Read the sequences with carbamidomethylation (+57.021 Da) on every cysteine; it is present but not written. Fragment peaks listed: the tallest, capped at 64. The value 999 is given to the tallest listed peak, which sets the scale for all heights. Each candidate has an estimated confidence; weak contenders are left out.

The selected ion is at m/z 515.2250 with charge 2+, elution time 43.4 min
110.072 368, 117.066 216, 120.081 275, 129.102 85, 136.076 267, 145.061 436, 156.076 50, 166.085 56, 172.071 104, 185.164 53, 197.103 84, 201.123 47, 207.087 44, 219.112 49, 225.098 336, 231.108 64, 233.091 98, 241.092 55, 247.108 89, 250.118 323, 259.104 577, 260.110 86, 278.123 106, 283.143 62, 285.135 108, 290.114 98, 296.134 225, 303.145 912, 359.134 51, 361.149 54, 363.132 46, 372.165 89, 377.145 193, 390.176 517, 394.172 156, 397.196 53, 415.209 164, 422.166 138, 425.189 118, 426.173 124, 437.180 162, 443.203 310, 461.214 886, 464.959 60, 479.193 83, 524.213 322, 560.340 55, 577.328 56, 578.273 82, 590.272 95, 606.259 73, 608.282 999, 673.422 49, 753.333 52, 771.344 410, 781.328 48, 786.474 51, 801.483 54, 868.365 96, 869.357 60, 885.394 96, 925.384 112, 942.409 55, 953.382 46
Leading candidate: SGNYFASHF
Est. probability: 99%
Molecular formula: C48H60N12O14
Calculated mass: 1028.4352 Da
Precursor mass error: +0.2 ppm
Protein: E3 ubiquitin-protein ligase MGRN1 (MGRN1, O60291)
Species: Homo sapiens
Neutral mass: 1028.435 Da
Order taken from the database: none
Fragment matches:
110.072 368 [immonium H], 117.066 216 [a2], 120.081 275 [immonium F], 129.102 85 [none], 136.076 267 [immonium Y], 145.061 436 [b2], 156.076 50 [none], 166.085 56 [y1], 172.071 104 [int. GN], 185.164 53 [none], 197.103 84 [int. SH-CO], 201.123 47 [none], 207.087 44 [int. SH-H2O], 219.112 49 [int. FA], 225.098 336 [int. SH], 231.108 64 [y4^2+], 233.091 98 [none], 241.092 55 [b3-H2O], 247.108 89 [none], 250.118 323 [none], 259.104 577 [b3], 260.110 86 [none], 278.123 106 [int. ASH-H2O], 283.143 62 [none], 285.135 108 [y2-H2O], 290.114 98 [none], 296.134 225 [int. ASH], 303.145 912 [y2], 359.134 51 [none], 361.149 54 [none], 363.132 46 [none], 372.165 89 [y3-H2O], 377.145 193 [none], 390.176 517 [y3], 394.172 156 [a4], 397.196 53 [none], 415.209 164 [none], 422.166 138 [b4], 425.189 118 [none], 426.173 124 [none], 437.180 162 [none], 443.203 310 [y4-H2O], 461.214 886 [y4], 464.959 60 [none], 479.193 83 [none], 524.213 322 [none], 560.340 55 [none], 577.328 56 [none], 578.273 82 [none], 590.272 95 [y5-H2O], 606.259 73 [none], 608.282 999 [y5], 673.422 49 [none], 753.333 52 [y6-H2O], 771.344 410 [y6], 781.328 48 [none], 786.474 51 [none], 801.483 54 [none], 868.365 96 [y7-NH3], 869.357 60 [none], 885.394 96 [y7], 925.384 112 [y8-NH3], 942.409 55 [y8], 953.382 46 [none]

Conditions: Sampled organism(s): Homo sapiens. Fragmentation mode: HCD.